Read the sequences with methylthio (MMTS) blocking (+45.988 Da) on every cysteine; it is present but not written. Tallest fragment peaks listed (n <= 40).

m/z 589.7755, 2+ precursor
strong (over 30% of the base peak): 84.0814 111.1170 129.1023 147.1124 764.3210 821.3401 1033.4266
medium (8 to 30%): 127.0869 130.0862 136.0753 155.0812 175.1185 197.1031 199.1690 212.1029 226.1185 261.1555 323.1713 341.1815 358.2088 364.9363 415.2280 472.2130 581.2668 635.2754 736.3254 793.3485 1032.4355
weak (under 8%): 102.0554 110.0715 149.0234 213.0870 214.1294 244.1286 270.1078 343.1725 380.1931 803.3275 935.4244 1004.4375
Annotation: imm K-NH3 = 84.0814, imm E = 102.0554, int. GP-CO = 127.0869, y1-H2O = 129.1023, y1-NH3 = 130.0862, imm Y = 136.0753, y1 = 147.1124, int. GP = 155.0812, b2-NH3 = 197.1031, int. PN = 212.1029, b2 = 214.1294, y2-NH3 = 244.1286, y2 = 261.1555, y3-NH3 = 341.1815, b3 = 343.1725, y3 = 358.2088, y4 = 415.2280, b4 = 472.2130, parent-NH3^2 = 581.2668, b5 = 635.2754, a6 = 736.3254, b6 = 764.3210, a7 = 793.3485, b7-H2O = 803.3275, b7 = 821.3401, a9 = 1004.4375, b9 = 1032.4355
Best hit: GREEYEGPNK
Confidence: very strong, 99%
Other candidates: n/a
Mods: none; Elemental formula: C49H75N15O19; Intensity explained: 76%

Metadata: The sample analysed here came from Homo sapiens. Experimental condition: material: nuclear extract of leukemia cells; extract: BRD4 immunopurification, on-bead digest. Digestion enzyme: trypsin. Acquisition: HCD on Q Exactive.